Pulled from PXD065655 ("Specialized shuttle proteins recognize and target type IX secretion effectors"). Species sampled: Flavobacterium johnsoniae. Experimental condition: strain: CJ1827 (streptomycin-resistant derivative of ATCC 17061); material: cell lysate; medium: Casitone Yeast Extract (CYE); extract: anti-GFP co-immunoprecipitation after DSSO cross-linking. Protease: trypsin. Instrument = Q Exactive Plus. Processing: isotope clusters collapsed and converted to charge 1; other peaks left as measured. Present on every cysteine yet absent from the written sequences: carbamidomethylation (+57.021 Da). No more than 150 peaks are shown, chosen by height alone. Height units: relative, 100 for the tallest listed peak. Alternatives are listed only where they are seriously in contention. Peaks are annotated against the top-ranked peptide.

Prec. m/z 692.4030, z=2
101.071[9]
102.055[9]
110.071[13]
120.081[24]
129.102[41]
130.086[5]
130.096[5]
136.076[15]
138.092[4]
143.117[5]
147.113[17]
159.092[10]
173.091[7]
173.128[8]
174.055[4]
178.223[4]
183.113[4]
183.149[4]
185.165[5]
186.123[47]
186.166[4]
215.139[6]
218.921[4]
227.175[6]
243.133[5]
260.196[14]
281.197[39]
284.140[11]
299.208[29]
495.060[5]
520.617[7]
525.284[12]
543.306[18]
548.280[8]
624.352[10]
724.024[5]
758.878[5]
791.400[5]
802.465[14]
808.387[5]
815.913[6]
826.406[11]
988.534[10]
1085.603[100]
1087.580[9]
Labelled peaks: 101.071 is immonium Q, 129.102 is y1-H2O, 130.086 is y1-NH3, 147.113 is y1, 159.092 is immonium W, 186.123 is b2, 260.196 is y2, 281.197 is b3-H2O, 284.140 is internal PW, 299.208 is b3, 525.284 is internal PWIQ, 543.306 is y9 2+, 624.352 is internal PWIQV, 802.465 is y7, 1085.603 is y9
Candidate: GKLPWIQVSDLK - very high
Modified residues: none
Elemental formula: C65H106N16O17
Backbone bonds with an ion: 5 of 11
Protein: Thiol-disulfide isomerase or thioredoxin (SAMN05444388_104202, A0A1M5MKR5)
Organism: Flavobacterium johnsoniae
Neutral mass: 1382.791 Da
Order not shown by the fragments: G1-K2, P4-W5, I6-D10